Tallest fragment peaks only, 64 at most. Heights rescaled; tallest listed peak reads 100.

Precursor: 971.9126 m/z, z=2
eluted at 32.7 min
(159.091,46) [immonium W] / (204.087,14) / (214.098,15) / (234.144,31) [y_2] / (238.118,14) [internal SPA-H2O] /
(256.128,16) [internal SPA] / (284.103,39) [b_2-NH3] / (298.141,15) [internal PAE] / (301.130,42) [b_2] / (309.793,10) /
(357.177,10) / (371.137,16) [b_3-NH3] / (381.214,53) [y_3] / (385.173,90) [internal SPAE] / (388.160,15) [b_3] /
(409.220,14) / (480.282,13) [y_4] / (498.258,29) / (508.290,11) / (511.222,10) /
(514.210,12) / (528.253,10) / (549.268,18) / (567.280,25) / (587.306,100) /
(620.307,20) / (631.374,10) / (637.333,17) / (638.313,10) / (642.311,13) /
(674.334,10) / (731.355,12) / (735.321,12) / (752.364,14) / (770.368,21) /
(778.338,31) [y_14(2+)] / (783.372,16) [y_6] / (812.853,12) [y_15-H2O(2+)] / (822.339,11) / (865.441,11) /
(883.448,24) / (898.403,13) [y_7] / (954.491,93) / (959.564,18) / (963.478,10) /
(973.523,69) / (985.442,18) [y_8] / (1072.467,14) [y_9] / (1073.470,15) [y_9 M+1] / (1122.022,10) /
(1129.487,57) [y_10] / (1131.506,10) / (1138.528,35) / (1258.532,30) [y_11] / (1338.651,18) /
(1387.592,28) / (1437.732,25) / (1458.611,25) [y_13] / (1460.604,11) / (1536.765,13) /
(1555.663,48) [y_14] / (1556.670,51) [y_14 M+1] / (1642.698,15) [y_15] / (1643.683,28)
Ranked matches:
* WNSPAEEGSSDC(cam)E(me)VFSK	90%
Modifications: carbamidomethylation on C12 and methylation on E13 | Molecular formula: C82H119N21O32S | Mass error: +2.9 ppm | Explained intensity: 47% | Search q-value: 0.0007 | Protein: Heat shock 70 kDa protein 4 (HSPA4, P34932) | Position in protein: 406-422 | Observed mass: 1941.811 Da

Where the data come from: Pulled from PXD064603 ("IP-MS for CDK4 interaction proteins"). Sample: Homo sapiens. Recorded for this sample: strain: HEK-293T; material: cells; genotype: Flag-CDK4 overexpression; treatment: anti-Flag immunoprecipitation; time: 48 h after transfection; extract: Flag M2-agarose pull-down, SDS-PAGE. Enzyme used for proteolysis: trypsin. Spectra were recorded on Orbitrap Fusion Lumos using HCD fragmentation.